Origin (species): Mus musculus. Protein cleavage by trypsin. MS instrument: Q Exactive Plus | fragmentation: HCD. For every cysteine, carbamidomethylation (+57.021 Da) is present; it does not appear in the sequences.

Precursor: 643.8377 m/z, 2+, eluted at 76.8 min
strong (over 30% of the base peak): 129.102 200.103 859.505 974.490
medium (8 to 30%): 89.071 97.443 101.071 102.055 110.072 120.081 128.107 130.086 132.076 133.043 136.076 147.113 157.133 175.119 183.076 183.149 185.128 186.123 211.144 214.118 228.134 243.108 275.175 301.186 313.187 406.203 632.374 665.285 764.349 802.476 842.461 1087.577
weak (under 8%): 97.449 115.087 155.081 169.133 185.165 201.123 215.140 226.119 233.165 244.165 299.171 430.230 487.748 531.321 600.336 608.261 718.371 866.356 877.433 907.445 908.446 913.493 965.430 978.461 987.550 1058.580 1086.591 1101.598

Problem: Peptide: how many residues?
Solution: Length: 13 residues.

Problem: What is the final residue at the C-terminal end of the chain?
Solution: Arginine (R).

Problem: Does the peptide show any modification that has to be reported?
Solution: Modified: yes (deamidation on N9).

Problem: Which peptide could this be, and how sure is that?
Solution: AQIPIVGSN[Deamidated]GSSR - 98%

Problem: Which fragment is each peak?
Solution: {"175.119": "y1 +R", "406.203": "y4 +GSS", "608.261": "y6 +SN[Deamidated]", "665.285": "y7 +G", "764.349": "y8 +V", "877.433": "y9 +I", "974.490": "y10 +P", "487.748": "y10^2", "1087.577": "y11 +I", "200.103": "b2 +AQ", "313.187": "b3 +I", "183.076": "b2-NH3", "101.071": "immonium Q"}

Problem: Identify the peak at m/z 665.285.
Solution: m/z 665.285: y7, the last 7 residues (GSNGSSR), charge 1+.

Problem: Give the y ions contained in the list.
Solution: y1, y4, y6, y7, y8, y9, y10 and y11.

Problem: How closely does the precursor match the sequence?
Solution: m/z (calc) = 643.8386; error = -1.4 ppm.